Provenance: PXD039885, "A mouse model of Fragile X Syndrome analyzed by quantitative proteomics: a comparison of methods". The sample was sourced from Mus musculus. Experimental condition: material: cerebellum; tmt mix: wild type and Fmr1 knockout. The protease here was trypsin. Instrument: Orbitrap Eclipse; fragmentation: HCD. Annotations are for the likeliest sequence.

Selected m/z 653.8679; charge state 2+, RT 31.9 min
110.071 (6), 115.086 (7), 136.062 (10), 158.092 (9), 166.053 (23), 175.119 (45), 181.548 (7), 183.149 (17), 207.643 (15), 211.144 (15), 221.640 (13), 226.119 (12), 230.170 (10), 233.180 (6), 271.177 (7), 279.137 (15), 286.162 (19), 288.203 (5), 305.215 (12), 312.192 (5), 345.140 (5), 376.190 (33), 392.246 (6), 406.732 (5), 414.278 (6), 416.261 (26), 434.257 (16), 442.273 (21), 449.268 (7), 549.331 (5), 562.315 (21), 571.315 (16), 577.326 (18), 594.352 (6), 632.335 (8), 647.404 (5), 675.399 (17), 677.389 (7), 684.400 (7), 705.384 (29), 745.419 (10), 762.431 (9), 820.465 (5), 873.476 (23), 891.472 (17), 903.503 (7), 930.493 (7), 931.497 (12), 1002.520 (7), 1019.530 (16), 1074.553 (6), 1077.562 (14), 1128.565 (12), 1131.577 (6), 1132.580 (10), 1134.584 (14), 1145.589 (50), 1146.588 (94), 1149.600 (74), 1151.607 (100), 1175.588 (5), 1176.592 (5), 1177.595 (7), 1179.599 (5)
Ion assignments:
y1-NH3: 158.092
y1: 175.119
y2-NH3: 271.177
y2: 288.203
intact tag: 305.215
SEQ internal: 345.140
y3: 416.261
b1: 434.257
b2: 562.315
y5: 632.335
a3: 647.404
b3: 675.399
y6: 745.419
b4: 762.431
y7: 873.476
b5: 891.472
b6: 1019.530
What it could be:
- [TMTpro]-EQISEQLR (very strong)
PTMs: a TMTpro tag on the N-terminus; Elemental formula: C49[13C]7H96N14[15N]2O19; Matched intensity: 24%; Source protein: Microtubule-actin cross-linking factor 1, isoforms 1/2/3/4 (Macf1, Q9QXZ0); Protein positions: 1505-1512; Taxon: Mus musculus; Precursor neutral mass: 1305.721 Da; Residues the ladder does not order: none